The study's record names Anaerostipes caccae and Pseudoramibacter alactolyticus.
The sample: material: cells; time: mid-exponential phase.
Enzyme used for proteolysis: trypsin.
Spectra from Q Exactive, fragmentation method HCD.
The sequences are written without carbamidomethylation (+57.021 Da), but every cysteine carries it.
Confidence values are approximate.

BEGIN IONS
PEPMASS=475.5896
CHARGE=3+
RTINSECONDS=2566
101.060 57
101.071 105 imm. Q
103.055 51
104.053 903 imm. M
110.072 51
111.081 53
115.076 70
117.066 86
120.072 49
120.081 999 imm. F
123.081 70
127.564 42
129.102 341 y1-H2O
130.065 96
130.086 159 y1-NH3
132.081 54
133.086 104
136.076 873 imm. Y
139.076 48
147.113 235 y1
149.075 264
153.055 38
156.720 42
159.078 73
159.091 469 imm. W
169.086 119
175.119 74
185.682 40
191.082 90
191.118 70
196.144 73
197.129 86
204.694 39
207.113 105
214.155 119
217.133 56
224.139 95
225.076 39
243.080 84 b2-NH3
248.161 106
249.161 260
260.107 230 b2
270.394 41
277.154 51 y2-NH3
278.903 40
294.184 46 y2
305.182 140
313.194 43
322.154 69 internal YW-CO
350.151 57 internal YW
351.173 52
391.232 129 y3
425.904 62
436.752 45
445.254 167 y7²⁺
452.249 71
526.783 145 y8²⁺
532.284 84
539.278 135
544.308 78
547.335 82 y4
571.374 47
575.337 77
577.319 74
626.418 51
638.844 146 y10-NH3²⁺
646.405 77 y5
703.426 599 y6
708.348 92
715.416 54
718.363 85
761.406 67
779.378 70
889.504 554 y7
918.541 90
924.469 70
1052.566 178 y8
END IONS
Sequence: MQLYWGVRPFK (high)
Modified residues: none
Chemical formula: C69H101N17O14S
Theoretical neutral mass: 1423.7435 Da
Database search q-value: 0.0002
Source protein: Pyruvate kinase (pyk, B0M9Z8)
Protein positions: 417-427
Precursor neutral mass: 1423.747 Da